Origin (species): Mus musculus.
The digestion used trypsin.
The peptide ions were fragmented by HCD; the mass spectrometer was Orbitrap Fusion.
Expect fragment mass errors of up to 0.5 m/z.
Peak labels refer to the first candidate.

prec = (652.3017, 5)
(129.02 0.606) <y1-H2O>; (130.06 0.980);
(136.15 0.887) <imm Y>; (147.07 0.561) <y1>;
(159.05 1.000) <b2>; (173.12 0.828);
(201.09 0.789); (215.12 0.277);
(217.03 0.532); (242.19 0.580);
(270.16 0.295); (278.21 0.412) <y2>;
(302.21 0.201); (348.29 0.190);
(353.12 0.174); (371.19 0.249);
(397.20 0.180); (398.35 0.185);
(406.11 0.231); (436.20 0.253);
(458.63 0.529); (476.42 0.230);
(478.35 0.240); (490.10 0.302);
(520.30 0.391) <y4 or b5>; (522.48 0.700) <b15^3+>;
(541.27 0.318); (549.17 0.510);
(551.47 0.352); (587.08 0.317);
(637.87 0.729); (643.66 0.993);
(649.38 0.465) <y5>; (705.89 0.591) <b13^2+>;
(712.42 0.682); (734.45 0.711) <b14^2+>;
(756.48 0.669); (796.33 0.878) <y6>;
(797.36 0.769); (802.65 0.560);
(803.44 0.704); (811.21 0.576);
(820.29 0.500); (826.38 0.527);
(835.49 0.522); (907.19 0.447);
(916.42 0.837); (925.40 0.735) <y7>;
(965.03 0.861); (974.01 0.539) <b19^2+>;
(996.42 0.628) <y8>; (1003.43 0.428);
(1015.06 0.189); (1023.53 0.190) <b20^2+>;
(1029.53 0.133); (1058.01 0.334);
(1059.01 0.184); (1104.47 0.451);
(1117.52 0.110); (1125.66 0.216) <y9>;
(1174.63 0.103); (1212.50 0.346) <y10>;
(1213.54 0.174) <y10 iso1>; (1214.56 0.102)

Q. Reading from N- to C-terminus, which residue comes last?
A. K = lysine.

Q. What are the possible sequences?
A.
1. ASTPYNHHGSRDSGPPPSTVSEAEFEEIMK | 99%

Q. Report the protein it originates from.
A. Cleavage and polyadenylation specificity factor subunit 7 (Cpsf7, Q8BTV2), residues 313 to 342.

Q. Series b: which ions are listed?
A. b2, b13, b14, b15, b19 and b20.

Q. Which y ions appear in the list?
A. y1, y2, y5, y6, y7, y8, y9 and y10.

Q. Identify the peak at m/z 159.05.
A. m/z: 159.05 | Ion: b2 | Description: the first 2 residues (AS), charge 1+